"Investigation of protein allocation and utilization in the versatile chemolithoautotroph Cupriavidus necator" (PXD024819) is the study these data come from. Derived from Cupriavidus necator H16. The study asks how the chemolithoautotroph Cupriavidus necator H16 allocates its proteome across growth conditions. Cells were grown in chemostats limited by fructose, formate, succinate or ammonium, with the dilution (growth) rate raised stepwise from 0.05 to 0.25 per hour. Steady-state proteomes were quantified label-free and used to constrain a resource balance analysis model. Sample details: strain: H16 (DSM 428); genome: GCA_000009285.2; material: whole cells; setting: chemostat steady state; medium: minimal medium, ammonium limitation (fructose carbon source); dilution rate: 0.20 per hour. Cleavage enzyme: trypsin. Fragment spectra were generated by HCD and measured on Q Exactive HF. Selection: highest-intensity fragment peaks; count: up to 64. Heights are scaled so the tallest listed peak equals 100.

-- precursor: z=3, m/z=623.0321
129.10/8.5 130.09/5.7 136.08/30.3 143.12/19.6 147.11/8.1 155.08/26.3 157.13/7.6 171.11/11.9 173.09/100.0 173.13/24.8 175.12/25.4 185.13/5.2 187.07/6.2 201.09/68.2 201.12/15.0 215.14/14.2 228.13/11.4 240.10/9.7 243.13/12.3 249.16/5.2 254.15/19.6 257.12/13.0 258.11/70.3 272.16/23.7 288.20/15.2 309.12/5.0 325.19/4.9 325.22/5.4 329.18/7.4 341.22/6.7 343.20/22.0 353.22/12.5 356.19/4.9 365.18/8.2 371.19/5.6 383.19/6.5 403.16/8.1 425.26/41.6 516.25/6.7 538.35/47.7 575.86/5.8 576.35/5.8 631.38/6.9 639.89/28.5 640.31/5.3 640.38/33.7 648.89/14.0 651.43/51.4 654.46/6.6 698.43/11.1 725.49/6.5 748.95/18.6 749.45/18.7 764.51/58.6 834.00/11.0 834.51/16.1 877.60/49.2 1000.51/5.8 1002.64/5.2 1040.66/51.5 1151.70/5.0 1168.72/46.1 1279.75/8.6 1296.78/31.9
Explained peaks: y1 = 175.12; y2 = 288.20; y3 = 425.26; y4 = 538.35; y5 = 651.43; y6 = 764.51; y7 = 877.60; y8 = 1040.66; y9 = 1168.72; y10 = 1296.78; y10^2 = 648.89; y11^2 = 698.43; y12^2 = 748.95; y14^2 = 834.00; b2 = 201.09; b3 = 258.11; b4 = 371.19; y9-17 = 1151.70; y9-17^2 = 576.35; y10-17 = 1279.75; y10-17^2 = 640.38; b3-18 = 240.10; a2 = 173.09; a4 = 343.20; int GL-28 = 143.12; int GL = 171.11; int TV-28 = 173.13; int EG = 187.07; int TV = 201.12; int LT = 215.14; int VQ = 228.13; int GLT-18 = 254.15; int QQ = 257.12; int GLT = 272.16; int TVQ = 329.18; int VQQ = 356.19; immonium Y = 136.08; y12^2 13C = 749.45; y14^2 13C = 834.51
What it could be:
#1 AEGLTVQQYLLLLHIR: very strong, 99%
PTMs: none
Molecular formula: C86H143N23O23
Calculated monoisotopic mass: 1866.0727 Da
Share of listed intensity explained: 83%
Bond coverage: 14 of 15
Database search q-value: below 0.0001
Neutral mass: 1866.074 Da
Residues whose order the peaks leave open: A1-E2